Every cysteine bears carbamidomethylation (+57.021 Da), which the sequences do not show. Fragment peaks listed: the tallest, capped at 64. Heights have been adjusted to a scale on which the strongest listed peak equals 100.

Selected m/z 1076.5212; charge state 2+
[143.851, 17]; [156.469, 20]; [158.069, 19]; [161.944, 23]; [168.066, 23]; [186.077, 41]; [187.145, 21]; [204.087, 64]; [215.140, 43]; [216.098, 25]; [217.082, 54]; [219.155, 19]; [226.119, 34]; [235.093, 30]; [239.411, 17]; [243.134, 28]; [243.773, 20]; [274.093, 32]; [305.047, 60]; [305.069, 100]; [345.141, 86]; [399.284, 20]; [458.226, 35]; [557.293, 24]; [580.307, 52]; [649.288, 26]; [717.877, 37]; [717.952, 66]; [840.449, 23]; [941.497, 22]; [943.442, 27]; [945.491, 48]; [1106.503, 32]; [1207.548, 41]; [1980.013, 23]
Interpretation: TNEIVEEQYTPQSLATLES (confidence 90%)
Chemical formula: C92H146N22O37; Monoisotopic mass: 2151.0219 Da; Explained intensity: 32%; Backbone bonds with an ion: 8 of 18; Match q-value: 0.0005; Species: Mus musculus
Fragment ions:
[143.851, 17] "?"; [156.469, 20] "?"; [158.069, 19] "?"; [161.944, 23] "?"; [168.066, 23] "?"; [186.077, 41] "?"; [187.145, 21] "?"; [204.087, 64] "?"; [215.140, 43] "?"; [216.098, 25] "b2+"; [217.082, 54] "y2-H2O+"; [219.155, 19] "?"; [226.119, 34] "?"; [235.093, 30] "y2+"; [239.411, 17] "?"; [243.134, 28] "?"; [243.773, 20] "?"; [274.093, 32] "?"; [305.047, 60] "?"; [305.069, 100] "?"; [345.141, 86] "b3+"; [399.284, 20] "?"; [458.226, 35] "b4+"; [557.293, 24] "b5+"; [580.307, 52] "?"; [649.288, 26] "?"; [717.877, 37] "?"; [717.952, 66] "?"; [840.449, 23] "?"; [941.497, 22] "?"; [943.442, 27] "b8+"; [945.491, 48] "y9+"; [1106.503, 32] "b9+"; [1207.548, 41] "b10+"; [1980.013, 23] "?"

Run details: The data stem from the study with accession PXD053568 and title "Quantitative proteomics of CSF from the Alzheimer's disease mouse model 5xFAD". The sample is from Mus musculus. Sample conditions: material: cerebrospinal fluid. Protein digestion was performed with trypsin. The peptide ions were fragmented by HCD; the mass spectrometer was Q Exactive HF.